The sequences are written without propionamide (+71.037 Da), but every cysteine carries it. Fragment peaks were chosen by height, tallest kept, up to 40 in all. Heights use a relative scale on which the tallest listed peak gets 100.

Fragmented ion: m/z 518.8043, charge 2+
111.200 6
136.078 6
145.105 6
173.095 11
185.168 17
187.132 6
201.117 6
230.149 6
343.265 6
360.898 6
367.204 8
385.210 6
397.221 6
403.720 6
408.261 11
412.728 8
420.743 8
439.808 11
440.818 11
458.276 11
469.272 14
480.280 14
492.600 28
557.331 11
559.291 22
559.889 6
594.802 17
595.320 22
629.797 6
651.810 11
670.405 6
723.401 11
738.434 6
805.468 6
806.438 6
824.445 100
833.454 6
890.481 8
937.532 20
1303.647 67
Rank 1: VLTKDIYGK [firm, 99%]
Theoretical neutral mass: 1035.5964 Da; Precursor mass error: -2.3 ppm; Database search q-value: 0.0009; Protein: creatine kinase (ckmb, A0A8C4FDU7); Neutral mass: 1035.594 Da
Ion assignments: imm. Y = 136.078, a2 = 185.168, TK internal = 230.149, y3 = 367.204, y7-H2O++ = 403.720, y7++ = 412.728, y8++ = 469.272, y4 = 480.280, b5 = 557.331, y5 = 595.320, b6 = 670.405, y6 = 723.401, y7-H2O = 806.438, y7 = 824.445, b8 = 890.481, y8 = 937.532

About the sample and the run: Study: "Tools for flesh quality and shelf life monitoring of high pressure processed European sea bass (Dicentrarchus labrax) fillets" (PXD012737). Sample: Dicentrarchus labrax. The study tests how high pressure processing (600 MPa, 25 °C, 5 min) affects the quality and shelf life of European sea bass fillets stored at 2 °C, compared with unprocessed control fillets. Label-free SWATH-MS proteomics was run on pooled myofibrillar and sarcoplasmic protein extracts from control and processed fillets after short-term and long-term storage. Sample details: run type: pooled QC. The digestion used trypsin. The data come from TripleTOF 5600.